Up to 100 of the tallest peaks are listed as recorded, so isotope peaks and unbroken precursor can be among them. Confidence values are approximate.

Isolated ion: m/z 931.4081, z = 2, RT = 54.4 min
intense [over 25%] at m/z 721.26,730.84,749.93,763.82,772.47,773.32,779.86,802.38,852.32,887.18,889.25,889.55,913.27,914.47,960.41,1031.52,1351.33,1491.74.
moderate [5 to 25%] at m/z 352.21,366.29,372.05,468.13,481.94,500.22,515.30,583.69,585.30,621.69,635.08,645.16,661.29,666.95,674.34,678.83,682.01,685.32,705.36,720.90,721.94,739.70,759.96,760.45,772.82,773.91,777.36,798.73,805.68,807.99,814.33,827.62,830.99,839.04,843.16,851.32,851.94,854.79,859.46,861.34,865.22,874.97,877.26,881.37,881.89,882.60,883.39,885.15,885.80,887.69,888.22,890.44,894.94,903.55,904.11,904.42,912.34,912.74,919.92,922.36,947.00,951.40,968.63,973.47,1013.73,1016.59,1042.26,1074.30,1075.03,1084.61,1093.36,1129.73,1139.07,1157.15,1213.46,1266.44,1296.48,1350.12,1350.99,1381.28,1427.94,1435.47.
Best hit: LQENC(cam)GEAASPAC(cam)DALR
Match confidence: 0.99
Modifications: carbamidomethylation on C5 and carbamidomethylation on C13
Matched intensity: 20%
Bond coverage: 7 of 16
Species: Prymnesium parvum
Stretches of unproven order: L1-E3, N4-C5, G6-E7, A12-R17
Peaks accounted for:
b4-NH3	468.13
b5	645.16
a6	674.34
b6-NH3	685.32
y6	705.36
y7	802.38
b7-NH3	814.33
y8	889.25
parent-H2O^2	922.36
y9	960.41
b9	973.47
y10	1031.52
y14	1491.74

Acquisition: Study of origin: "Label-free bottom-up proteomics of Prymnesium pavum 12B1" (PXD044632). Species sampled: Prymnesium parvum. Protein cleavage by trypsin. The fragmentation method was CID, and the measurements were made on Orbitrap Fusion. Expect fragment mass errors of up to 0.5 m/z.